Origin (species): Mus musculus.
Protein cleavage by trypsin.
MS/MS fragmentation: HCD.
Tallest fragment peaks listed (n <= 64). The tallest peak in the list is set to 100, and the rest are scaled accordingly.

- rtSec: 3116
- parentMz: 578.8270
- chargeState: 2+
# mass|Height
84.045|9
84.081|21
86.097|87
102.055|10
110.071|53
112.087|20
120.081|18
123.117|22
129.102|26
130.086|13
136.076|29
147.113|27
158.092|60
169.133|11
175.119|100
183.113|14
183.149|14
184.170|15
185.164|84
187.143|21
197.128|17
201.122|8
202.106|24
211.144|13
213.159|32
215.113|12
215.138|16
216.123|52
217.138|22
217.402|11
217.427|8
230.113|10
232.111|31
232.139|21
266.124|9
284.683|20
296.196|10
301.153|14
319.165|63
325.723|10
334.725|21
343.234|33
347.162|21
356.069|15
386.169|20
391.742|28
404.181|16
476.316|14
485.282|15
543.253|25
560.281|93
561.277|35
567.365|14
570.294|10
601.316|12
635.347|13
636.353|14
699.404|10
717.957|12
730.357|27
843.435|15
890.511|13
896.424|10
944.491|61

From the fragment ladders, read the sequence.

The precursor m/z of 578.8270 at charge 2+ translates to a neutral mass of 1155.639 Da.

From a start of water plus a proton (19.018), the y ions read from the C-terminal end:
y1 147.113: +128.095 = K
y3 343.234: +196.121 = perhaps P + V (order unknown)
y5 601.316: +258.082 = maybe E + E
y6 730.357: +129.041 = E
y7 843.435: +113.078 = L/I
y8 944.491: +101.056 = T
End of the y ladder to MH+: 212.16 = perhaps L/I + V (order unknown)

So far the sequence reads [gap 212.16]TLE[gap 258.082][gap 196.121]K, with masses in place of the unread parts. Each L may be isoleucine.

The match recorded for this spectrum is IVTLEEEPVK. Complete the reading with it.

IV accounts for the 212.16 gap (calc. 212.152).
EE accounts for the 258.082 gap (calc. 258.085).
PV accounts for the 196.121 gap (calc. 196.121).
Its calculated mass is 1155.639 Da, and the precursor gives 1155.639.

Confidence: 0.99
Peak annotations: 147.113 y1 | 343.234 y3 | 601.316 y5 | 730.357 y6 | 843.435 y7 | 944.491 y8 | 213.159 b2 | 129.102 y1-18 | 130.086 y1-17 | 296.196 b3-18 | 185.164 a2 | 84.045 imm(E-18) | 84.081 imm(K-17) | 86.097 imm(L/I) | 102.055 imm(E)